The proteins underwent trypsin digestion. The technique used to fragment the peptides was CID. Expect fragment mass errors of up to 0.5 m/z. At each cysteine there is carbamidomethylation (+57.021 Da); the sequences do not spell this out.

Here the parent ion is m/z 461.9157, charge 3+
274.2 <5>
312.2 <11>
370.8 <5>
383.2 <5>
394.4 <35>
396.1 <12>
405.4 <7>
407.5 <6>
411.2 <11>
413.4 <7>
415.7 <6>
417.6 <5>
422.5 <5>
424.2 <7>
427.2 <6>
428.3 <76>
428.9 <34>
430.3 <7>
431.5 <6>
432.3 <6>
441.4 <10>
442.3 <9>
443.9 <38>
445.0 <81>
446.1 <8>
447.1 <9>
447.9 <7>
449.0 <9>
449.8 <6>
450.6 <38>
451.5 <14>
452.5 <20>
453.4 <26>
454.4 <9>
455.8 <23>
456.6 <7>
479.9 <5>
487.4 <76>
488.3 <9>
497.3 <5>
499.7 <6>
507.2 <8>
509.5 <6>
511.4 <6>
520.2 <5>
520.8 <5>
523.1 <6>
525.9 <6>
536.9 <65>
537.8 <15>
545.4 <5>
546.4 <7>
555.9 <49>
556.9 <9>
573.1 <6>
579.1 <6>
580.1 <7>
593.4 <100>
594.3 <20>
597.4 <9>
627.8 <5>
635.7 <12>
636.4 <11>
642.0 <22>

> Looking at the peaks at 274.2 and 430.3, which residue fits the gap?
Gap of 156.1 observed, consistent with residue mass 156.1 for arginine (R).

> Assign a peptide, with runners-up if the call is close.
- TPLVADQNDRVR: firm, 99%

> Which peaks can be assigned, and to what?
y2 = 274.2 | y3 = 430.3 | y4 = 545.4 | y6 2+ = 394.4 | y8 2+ = 487.4 | y9 2+ = 536.9 | y10 2+ = 593.4 | y10 3+ = 396.1 | y11 2+ = 642.0 | y11 3+ = 428.3 | b3 = 312.2 | b4 = 411.2 | b6 = 597.4 | b10 2+ = 555.9

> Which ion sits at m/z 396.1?
The ion y10 3+ gives the peak at m/z 396.1; it corresponds to the last 10 residues (LVADQNDRVR), charge 3+.

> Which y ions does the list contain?
y2, y3, y4, y6, y8, y9, y10 and y11.